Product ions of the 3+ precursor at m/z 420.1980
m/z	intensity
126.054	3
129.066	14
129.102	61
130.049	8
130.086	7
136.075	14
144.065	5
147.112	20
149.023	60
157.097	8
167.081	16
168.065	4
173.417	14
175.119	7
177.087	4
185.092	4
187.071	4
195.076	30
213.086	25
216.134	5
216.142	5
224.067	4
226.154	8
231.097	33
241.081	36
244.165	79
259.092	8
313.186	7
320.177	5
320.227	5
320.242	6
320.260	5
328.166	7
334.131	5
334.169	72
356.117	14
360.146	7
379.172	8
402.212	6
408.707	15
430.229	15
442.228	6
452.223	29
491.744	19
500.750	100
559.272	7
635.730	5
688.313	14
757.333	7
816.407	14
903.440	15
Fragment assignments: 147.112: y1, 244.165: y2, 430.229: y4, 559.272: y5, 688.313: y6, 816.407: y7, 408.707: y7++, 903.440: y8, 452.223: y8++, 500.750: y9++, 334.169: y9+++, 259.092: b2, 129.102: y1-H2O, 130.086: y1-NH3, 226.154: y2-H2O, 491.744: y9-H2O++, 241.081: b2-H2O, 231.097: a2, 157.097: int PS-CO, 167.081: int PS-H2O, 185.092: int PS, 187.071: int EG, 216.134: int SK, 313.186: int PSK, 442.228: int EPSK
ID: EEPSKEEGEPK (high)
Molecular formula: C52H83N13O23 | Calculated mass: 1257.5725 Da | Precursor mass error: -0.2 ppm | Share of listed intensity explained: 69% | Source protein: Brain acid soluble protein 1 (BASP1, P80723) | Protein positions: 139-149 | Protein's organism: Homo sapiens | Precursor neutral mass: 1257.572 Da | Cleavage: one end was not made by the enzyme | Residues the ladder does not order: G8-E9

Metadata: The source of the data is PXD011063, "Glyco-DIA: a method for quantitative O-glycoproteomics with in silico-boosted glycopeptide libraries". Source organism: Homo sapiens. Serum digested with trypsin after RapiGest, reduction and alkylation; C18 cleanup; neuraminidase desialylation; Jacalin lectin weak affinity chromatography for T/Tn glycopeptides; high-pH fractionation; Orbitrap Fusion HCD DDA. Recorded for this sample: material: serum; depletion: top 12 abundant proteins depleted; extract: Jacalin lectin enrichment (T/Tn glycopeptides), high-pH fractionated. The proteins were cleaved with trypsin. The peptide ions were fragmented by HCD; the mass spectrometer was Orbitrap Fusion.